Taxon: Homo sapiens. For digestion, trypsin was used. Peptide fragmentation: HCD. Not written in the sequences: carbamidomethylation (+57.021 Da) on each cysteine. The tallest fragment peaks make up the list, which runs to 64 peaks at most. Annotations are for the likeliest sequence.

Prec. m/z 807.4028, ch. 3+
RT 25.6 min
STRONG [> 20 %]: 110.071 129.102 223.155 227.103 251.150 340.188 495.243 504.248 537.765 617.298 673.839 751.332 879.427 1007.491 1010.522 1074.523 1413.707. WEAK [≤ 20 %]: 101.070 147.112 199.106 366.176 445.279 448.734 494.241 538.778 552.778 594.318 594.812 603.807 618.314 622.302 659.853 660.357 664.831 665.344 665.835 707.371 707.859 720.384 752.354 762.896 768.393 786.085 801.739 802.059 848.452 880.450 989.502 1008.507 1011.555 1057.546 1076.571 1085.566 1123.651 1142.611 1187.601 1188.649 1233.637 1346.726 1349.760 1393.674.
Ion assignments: 147.11 [y1+] | 445.28 [y4+] | 720.38 [y6+] | 1074.52 [y9+] | 537.77 [y9++] | 1187.60 [y10+] | 594.32 [y10++] | 1413.71 [y12+] | 251.15 [b2+] | 366.18 [b3+] | 494.24 [b4+] | 622.30 [b5+] | 751.33 [b6+] | 879.43 [b7+] | 1007.49 [b8+] | 504.25 [b8++] | 552.78 [b9++] | 617.30 [b10++] | 673.84 [b11++] | 129.10 [y1-H2O+] | 1010.52 [y9-CH4SO+] | 495.24 [b8-H2O++] | 664.83 [b11-H2O++] | 223.16 [a2+] | 801.74 [prec-NH3+++] | 199.11 [PE-CO internal] | 227.10 [PE internal] | 340.19 [PEL internal] | 101.07 [imm(Q)] | 110.07 [imm(H)]
Putative peptide: HLDQQEKQPELPEQQM[+15.9949]GQLK
Match confidence: confident, 99%
Mass error: +2.6 ppm
Share of listed intensity explained: 69%
From protein: Involucrin (IVL, P07476)
Position in protein: 295-314
Residues whose order the peaks leave open: H1-L2, P12-Q14, Q15-M16, G17-L19